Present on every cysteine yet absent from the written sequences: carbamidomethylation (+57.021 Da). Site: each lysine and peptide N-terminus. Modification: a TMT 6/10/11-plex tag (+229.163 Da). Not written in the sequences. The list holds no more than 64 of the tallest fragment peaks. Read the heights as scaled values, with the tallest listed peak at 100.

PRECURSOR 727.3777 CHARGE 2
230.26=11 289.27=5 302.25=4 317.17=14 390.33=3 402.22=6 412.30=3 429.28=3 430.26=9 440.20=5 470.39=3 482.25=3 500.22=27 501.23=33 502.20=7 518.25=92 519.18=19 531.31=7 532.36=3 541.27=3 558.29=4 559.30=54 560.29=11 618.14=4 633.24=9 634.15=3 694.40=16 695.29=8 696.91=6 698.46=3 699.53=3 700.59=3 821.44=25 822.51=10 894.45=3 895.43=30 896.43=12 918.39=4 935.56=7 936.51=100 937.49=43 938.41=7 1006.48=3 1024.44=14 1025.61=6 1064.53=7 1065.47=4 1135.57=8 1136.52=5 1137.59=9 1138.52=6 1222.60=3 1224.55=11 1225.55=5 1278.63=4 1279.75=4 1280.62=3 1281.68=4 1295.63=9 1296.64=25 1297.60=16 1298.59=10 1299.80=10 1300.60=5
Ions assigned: 390.33 = y4, 518.25 = y5 +Q, 633.24 = y6 +D, 895.43 = y8 +YV, 1024.44 = y9 +E, 1137.59 = y10 +L, 317.17 = b1 +S, 430.26 = b2 +L, 559.30 = b3 +E, 821.44 = b5 +YV, 936.51 = b6 +D, 1064.53 = b7 +Q, 1135.57 = b8 +A, 1222.60 = b9 +S, 500.22 = y5-H2O, 501.23 = y5-NH3, 1006.48 = y9-H2O, 412.30 = b2-H2O, 541.27 = b3-H2O, 918.39 = b6-H2O, 289.27 = a1, 402.22 = a2, 531.31 = a3, 694.40 = a4, 502.20 = y5-NH3 M+1, 519.18 = y5 M+1, 560.29 = b3 M+1, 634.15 = y6 M+1, 822.51 = b5 M+1, 896.43 = y8 M+1, 937.49 = b6 M+1, 1025.61 = y9 M+1, 1065.47 = b7 M+1, 1136.52 = b8 M+1, 1138.52 = y10 M+1
Top candidate: SLEYVDQASGR
Assignment confidence: 99%
Other candidates: nothing close
Mods: only the fixed ones
Formula: C59[13C]4H101N16[15N]O22
Calculated monoisotopic mass: 1452.7412 Da
Explained intensity: 77%
Bond coverage: 8 of 10
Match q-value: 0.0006
Order not fixed by the main ion series: Y4-V5, G10-R11

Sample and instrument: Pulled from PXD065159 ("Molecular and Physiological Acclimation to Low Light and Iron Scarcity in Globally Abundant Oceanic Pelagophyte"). Sampled organism(s): Pelagomonas calceolata. Conditions of this sample: strain: CCMP1756; material: cells; medium: Aquil synthetic seawater; mixed conditions: iron replete, deplete and resupply at high and low light, day and night, plus pooled reference; fraction: 4. Proteins were cut into peptides with trypsin. The measurements used LTQ Orbitrap Velos as the mass spectrometer and CID for fragmentation. Fragments were measured at unit resolution, so match them within 0.5 m/z.